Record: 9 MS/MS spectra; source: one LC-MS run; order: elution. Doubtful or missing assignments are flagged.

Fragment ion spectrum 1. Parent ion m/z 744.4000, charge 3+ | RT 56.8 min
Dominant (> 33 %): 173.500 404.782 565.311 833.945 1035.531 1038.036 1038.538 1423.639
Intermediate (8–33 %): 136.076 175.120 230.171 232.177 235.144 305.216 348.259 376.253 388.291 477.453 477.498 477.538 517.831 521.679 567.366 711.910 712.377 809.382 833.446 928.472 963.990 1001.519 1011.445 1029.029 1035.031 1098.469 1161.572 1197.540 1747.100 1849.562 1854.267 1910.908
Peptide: [+304.2071]-AK[+304.2071]PEVSSDEDVQYR
Match confidence: near certain
Calculated mass: 2230.1727 Da
Mass error: +2.5 ppm
Share of listed intensity explained: 45%
Neutral mass: 2230.178 Da
Specificity: one end was not made by the enzyme
Fragment ions:
mz,ion
1423.64,y(12)
565.31,y(4)
833.95,b(10) 2+
404.78,b(2) 2+
809.38,y(6)
1098.47,y(9)
1197.54,y(10)
928.47,y(13) 2+
517.83,b(4) 2+
305.22,intact tag
376.25,b(1)
175.12,y(1)
136.08,Imm-Y
567.37,b(5) 2+
711.91,b(8) 2+
348.26,a(1)
1011.45,y(8)

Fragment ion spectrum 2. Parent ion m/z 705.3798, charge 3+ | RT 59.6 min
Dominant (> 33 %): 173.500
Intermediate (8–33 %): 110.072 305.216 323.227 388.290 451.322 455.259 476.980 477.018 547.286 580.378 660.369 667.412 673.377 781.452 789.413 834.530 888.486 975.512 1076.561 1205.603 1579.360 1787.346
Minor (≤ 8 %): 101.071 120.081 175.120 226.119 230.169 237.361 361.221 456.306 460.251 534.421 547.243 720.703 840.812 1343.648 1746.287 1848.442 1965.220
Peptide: K[+304.2071]FSNQETSVEIGESVR
Match confidence: very likely
Calculated mass: 2113.0976 Da
Mass error: +9.4 ppm
Share of listed intensity explained: 43%
Neutral mass: 2113.118 Da
Fragment ions:
mz,ion
547.29,y(5)
789.41,y(7)
305.22,intact tag
975.51,y(9)
1076.56,y(10)
580.38,b(2)
660.37,y(6)
888.49,y(8)
667.41,b(3)
781.45,b(4)
1205.60,y(11)
455.26,b(5) 2+
120.08,Imm-F
101.07,Imm-Q
175.12,y(1)
361.22,y(3)

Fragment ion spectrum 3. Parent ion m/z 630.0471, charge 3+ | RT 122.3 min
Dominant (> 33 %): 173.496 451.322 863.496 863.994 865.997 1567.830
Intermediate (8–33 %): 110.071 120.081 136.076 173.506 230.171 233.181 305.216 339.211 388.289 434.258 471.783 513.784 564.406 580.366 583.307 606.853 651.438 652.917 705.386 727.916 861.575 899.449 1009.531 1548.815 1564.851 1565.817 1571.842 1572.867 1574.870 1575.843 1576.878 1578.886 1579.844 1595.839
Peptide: [+304.2071]-YDSSLRPLSIK[+304.2071] selected as M+1
Match confidence: near certain
Calculated mass: 1886.1122 Da
Share of listed intensity explained: 26%
Neutral mass: 1887.119 Da (M+1 peak)
Fragment ions:
mz,ion
451.32,y(1)
305.22,intact tag
652.92,y(9) 2+
861.58,y(5)
583.31,b(2)
136.08,Imm-Y
651.44,y(3)
513.78,b(6) 2+
564.41,y(2)
1009.53,b(6)-NH3

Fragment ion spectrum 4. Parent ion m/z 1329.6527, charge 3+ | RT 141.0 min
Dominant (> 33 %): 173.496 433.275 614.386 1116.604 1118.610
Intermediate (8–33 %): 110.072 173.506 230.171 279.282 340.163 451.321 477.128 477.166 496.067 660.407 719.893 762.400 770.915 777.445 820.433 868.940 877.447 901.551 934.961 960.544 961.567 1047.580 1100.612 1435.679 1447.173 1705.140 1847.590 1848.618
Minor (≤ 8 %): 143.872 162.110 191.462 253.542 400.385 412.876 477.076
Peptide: [+304.2071]-QLNQTASAPNHTADN[+0.9840]GVGAEEETLDPNQYYK[+304.2071] selected as M+2
Match confidence: very likely
Calculated mass: 3983.9270 Da
Share of listed intensity explained: 49%
Neutral mass: 3985.936 Da (M+2 peak)
Fragment ions:
mz,ion
1116.60,y(6)
614.39,y(2)
433.28,b(1)
1118.61,b(8)
451.32,y(1)
934.96,b(15) 2+
1047.58,b(7)
777.45,y(3)
660.41,b(3)
960.54,b(6)
877.45,b(14) 2+
340.16,PNQ internal
1100.61,b(8)-H2O
110.07,Imm-H
868.94,b(14)-NH3 2+

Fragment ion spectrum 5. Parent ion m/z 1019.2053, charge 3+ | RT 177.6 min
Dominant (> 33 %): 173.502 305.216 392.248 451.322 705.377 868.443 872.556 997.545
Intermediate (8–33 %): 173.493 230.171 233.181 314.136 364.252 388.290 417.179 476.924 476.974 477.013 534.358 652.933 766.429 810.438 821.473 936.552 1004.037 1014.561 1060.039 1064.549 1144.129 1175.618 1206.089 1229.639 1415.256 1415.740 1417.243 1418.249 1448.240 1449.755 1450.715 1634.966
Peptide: [+304.2071]-SPTDYPVEDAFC[+57.0215]K[+304.2071]PQLM[+15.9949]K[+304.2071] selected as M+1
Match confidence: likely
Neutral mass: 3054.594 Da (M+1 peak)
Fragment ions:
mz,ion
705.38,b(4)
392.25,b(1)
451.32,y(1)
868.44,b(5)
872.56,y(5)-CH4SO
997.55,p-CH4SO 3+
305.22,intact tag
936.55,y(5)
1060.04,b(13) 2+
364.25,a(1)
534.36,y(2)-CH4SO
314.14,PTD internal
1175.62,y(14) 2+
1064.55,b(7)

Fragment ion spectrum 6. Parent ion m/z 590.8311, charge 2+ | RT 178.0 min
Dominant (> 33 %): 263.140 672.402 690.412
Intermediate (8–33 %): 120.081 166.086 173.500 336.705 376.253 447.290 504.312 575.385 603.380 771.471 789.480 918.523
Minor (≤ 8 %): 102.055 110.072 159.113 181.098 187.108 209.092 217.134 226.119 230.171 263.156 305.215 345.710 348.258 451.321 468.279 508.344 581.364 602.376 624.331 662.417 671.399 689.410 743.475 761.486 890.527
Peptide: [+304.2071]-AAGVSVEPF
Match confidence: near certain
Calculated mass: 1179.6460 Da
Mass error: +1.4 ppm
Share of listed intensity explained: 84%
Neutral mass: 1179.648 Da
Specificity: one end was not made by the enzyme
Fragment ions:
mz,ion
263.14,y(2)
690.41,b(5)
672.40,b(5)-H2O
504.31,b(3)
603.38,b(4)
918.52,b(7)
376.25,b(1)
771.47,b(6)-H2O
789.48,b(6)
166.09,y(1)
447.29,b(2)
120.08,Imm-F
575.39,a(4)
761.49,a(6)
890.53,a(7)
102.06,Imm-E
305.22,intact tag
159.11,VS-CO internal
662.42,a(5)
348.26,a(1)
187.11,VS internal

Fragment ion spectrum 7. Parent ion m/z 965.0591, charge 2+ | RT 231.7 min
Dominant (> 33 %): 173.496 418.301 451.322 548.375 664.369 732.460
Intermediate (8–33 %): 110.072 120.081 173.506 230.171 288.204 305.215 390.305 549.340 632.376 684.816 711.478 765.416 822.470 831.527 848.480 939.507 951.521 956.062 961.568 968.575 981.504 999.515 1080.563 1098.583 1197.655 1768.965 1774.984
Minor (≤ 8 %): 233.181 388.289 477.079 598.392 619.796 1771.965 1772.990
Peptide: [+304.2071]-IMN[+0.9840]TFSVVPSPK[+304.2071]
Match confidence: near certain
Calculated mass: 1928.0938 Da
Mass error: +5.1 ppm
Share of listed intensity explained: 62%
Neutral mass: 1928.104 Da
Fragment ions:
mz,ion
732.46,y(4)
548.38,y(2)
418.30,b(1)
451.32,y(1)
664.37,b(3)
1197.66,b(8)
305.22,intact tag
549.34,b(2)
390.31,a(1)
1098.58,b(7)
831.53,y(5)
999.52,b(6)
120.08,Imm-F
981.50,b(6)-H2O
765.42,b(4)

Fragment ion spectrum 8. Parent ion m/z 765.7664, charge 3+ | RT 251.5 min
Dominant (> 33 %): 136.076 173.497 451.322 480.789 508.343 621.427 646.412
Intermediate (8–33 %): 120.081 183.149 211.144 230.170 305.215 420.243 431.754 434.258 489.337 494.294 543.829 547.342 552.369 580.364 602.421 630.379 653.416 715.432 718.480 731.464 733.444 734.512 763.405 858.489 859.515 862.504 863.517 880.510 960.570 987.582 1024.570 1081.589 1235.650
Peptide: [+304.2071]-DPLLDVYDVPPSVEK[+304.2071] selected as M+1
Match confidence: near certain
Calculated mass: 2293.2703 Da
Share of listed intensity explained: 28%
Neutral mass: 2294.277 Da (M+1 peak)
Fragment ions:
mz,ion
451.32,y(1)
480.79,y(6) 2+
136.08,Imm-Y
858.49,b(5)
960.57,y(6)
630.38,b(3)
420.24,b(1)
863.52,y(5)
305.22,intact tag
1235.65,b(8)
580.36,y(2)

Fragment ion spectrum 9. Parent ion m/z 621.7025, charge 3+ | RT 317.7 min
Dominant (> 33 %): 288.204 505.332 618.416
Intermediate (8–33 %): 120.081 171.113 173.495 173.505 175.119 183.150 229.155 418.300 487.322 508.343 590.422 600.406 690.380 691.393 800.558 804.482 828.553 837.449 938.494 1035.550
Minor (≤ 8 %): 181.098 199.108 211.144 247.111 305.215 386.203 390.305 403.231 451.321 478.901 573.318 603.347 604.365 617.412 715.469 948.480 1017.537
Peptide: [+304.2071]-ISLPLPTFSSLN[+0.9840]LR
Match confidence: near certain
Calculated mass: 1862.0838 Da
Mass error: +1.0 ppm
Share of listed intensity explained: 80%
Neutral mass: 1862.086 Da
Fragment ions:
mz,ion
288.20,y(2)
618.42,b(3)
505.33,b(2)
1035.55,y(9)
828.55,b(5)
600.41,b(3)-H2O
418.30,b(1)
837.45,y(7)
938.49,y(8)
487.32,b(2)-H2O
171.11,PT-CO internal
175.12,y(1)
590.42,a(3)
690.38,y(6)
183.15,LP-CO internal
800.56,a(5)
120.08,Imm-F
199.11,PT internal
403.23,y(3)
1017.54,y(9)-H2O
211.14,LP internal
390.31,a(1)
181.10,PT-H2O internal
305.22,intact tag
715.47,b(4)
603.35,y(5)
386.20,y(3)-NH3

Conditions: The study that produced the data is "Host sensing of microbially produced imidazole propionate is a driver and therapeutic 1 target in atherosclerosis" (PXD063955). Sample: Mus musculus. Digestion of the proteins employed trypsin. Acquisition details: instrument Orbitrap Fusion, fragmentation HCD.